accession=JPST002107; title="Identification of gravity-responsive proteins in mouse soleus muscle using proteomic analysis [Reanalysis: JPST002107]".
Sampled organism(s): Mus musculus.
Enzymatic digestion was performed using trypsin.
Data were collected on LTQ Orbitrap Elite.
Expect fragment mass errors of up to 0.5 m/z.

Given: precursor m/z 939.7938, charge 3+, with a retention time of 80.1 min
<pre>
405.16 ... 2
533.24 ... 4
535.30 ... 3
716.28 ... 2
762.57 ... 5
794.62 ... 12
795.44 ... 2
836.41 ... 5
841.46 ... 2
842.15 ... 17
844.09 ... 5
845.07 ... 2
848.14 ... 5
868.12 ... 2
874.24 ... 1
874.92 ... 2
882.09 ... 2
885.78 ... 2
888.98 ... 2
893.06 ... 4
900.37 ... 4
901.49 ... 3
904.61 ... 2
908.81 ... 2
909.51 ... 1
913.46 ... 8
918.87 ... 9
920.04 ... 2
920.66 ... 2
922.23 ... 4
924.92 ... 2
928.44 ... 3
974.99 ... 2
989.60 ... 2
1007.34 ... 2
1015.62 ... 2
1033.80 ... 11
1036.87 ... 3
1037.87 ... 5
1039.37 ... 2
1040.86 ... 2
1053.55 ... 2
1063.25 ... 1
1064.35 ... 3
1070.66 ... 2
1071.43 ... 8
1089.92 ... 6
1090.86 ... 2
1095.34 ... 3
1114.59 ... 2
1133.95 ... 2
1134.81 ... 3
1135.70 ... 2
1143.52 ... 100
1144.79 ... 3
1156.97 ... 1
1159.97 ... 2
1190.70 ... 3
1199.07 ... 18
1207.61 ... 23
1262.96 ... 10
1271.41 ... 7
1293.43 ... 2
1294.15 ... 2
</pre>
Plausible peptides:
1. YLQQPDC(cam)LLVGTNMDNRLPLEN(deam)GR 0.30
2. YLQQPDC(cam)LLVGTNMDN(deam)RLPLENGR 0.10
3. something else 0.60
The fragments leave the site open.
Neutral mass: 2816.360 Da
Explained peaks (first sequence):
- y9²⁺, 535.30
- y14²⁺, 794.62
- y15²⁺, 844.09
- y16²⁺, 900.37
- y20²⁺, 1143.52
- y20³⁺, 762.57
- y22²⁺, 1271.41
- b4, 533.24
- b9-NH3, 1114.59
- y22-H2O³⁺ or y22-NH3³⁺, 842.15